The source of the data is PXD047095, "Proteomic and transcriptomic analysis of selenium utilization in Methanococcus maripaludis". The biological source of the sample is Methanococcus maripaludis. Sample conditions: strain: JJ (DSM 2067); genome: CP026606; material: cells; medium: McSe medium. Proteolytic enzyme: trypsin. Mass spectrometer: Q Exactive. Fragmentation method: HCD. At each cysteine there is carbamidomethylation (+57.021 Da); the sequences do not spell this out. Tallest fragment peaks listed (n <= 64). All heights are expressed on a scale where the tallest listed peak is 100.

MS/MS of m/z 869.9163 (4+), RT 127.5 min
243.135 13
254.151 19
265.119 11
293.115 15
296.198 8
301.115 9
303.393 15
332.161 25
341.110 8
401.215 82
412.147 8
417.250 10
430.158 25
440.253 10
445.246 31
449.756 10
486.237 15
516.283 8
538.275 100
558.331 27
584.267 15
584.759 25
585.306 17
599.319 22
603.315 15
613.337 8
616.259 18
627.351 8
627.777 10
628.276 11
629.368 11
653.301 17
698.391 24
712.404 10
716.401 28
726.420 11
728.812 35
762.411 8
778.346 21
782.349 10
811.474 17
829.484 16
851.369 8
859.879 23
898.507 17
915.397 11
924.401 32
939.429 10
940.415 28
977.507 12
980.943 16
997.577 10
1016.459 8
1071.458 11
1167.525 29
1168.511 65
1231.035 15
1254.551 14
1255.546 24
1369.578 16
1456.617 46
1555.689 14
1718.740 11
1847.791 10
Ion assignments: y3 = 401.215; y4 = 538.275; y5 = 653.301; y6 = 782.349; y8 = 940.415; y9 = 1071.458; y10 = 1168.511; y10++ = 584.759; y11 = 1255.546; y11++ = 628.276; y12 = 1369.578; y13 = 1456.617; y13++ = 728.812; y14 = 1555.689; y14++ = 778.346; y15 = 1718.740; y15++ = 859.879; y16 = 1847.791; y16++ = 924.401; y17++ = 980.943; y18++ = 1016.459; y22++ = 1231.035; b5 = 440.253; b6 = 603.315; b7 = 716.401; b8 = 829.484; y7-H2O = 851.369; y16-H2O++ = 915.397; b3-H2O = 254.151; b6-H2O = 585.306; b7-H2O = 698.391; b8-H2O = 811.474; b9-H2O = 898.507; b10-H2O = 997.577; internal IE = 243.135; internal EY-CO = 265.119; internal EY = 293.115; internal NDA = 301.115; internal PAY = 332.161; internal AEND = 430.158; internal PAYL = 445.246; internal PAYLI = 558.331
Peptide candidates: {"VTAPAYLISVAENDAIEYVSNSPMASEN[Deamidated]HPER selected as M+1": 0.90}
Mods: deamidation on N28
Formula: C150H231N39O54S
Explained intensity: 78%
Cleavages seen: 20 of 31
Protein: Small ribosomal subunit protein uS4 (rps4, Q6LXN0)
Position in protein: 138-169